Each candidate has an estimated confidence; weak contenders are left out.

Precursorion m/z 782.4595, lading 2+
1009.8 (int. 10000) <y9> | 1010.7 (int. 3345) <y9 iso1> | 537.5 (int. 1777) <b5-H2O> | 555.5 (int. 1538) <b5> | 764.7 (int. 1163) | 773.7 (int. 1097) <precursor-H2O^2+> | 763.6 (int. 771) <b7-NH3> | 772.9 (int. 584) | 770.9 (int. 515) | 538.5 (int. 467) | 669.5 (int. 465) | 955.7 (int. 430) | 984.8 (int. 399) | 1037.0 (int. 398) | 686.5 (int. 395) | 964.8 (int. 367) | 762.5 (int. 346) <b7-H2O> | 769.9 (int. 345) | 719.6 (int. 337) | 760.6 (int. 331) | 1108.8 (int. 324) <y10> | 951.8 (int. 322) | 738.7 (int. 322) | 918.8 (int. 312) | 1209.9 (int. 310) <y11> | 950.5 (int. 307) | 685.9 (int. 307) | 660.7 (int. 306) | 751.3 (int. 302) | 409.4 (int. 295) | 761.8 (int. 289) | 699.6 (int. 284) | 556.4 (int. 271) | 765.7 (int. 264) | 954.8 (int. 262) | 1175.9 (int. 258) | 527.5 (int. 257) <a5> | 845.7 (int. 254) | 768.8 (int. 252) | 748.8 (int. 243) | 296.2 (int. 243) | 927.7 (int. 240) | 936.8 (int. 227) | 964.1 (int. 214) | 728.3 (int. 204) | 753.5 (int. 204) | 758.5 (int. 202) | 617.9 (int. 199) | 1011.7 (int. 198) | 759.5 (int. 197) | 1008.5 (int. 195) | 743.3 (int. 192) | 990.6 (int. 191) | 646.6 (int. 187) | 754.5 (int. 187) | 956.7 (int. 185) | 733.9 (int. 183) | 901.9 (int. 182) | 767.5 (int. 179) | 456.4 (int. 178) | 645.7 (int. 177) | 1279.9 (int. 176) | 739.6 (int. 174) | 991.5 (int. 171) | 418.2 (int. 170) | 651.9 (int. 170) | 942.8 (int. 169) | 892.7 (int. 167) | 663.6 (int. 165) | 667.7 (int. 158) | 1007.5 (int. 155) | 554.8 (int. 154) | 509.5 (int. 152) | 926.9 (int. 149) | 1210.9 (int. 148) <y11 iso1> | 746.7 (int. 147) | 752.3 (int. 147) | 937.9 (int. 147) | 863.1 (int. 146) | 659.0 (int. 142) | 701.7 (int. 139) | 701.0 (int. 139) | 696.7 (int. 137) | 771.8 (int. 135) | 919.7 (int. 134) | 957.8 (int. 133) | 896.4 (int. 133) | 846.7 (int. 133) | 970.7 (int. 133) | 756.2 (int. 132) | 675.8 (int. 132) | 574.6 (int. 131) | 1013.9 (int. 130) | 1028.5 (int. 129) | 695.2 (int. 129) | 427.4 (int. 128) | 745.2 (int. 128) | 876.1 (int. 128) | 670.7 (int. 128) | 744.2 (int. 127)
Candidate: LLQTVPQPILEQGK (high, 90%)
Chemical formula: C71H122N18O21; Calculated monoisotopic mass: 1562.9032 Da; Explained intensity: 49%; Bond coverage: 3 of 13

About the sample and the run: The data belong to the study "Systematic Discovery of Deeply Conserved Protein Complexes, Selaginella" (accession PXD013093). Derived from Selaginella moellendorffii. Protein digestion was performed with trypsin. Acquisition was done on Orbitrap Fusion Lumos. Expect fragment mass errors of up to 0.5 m/z.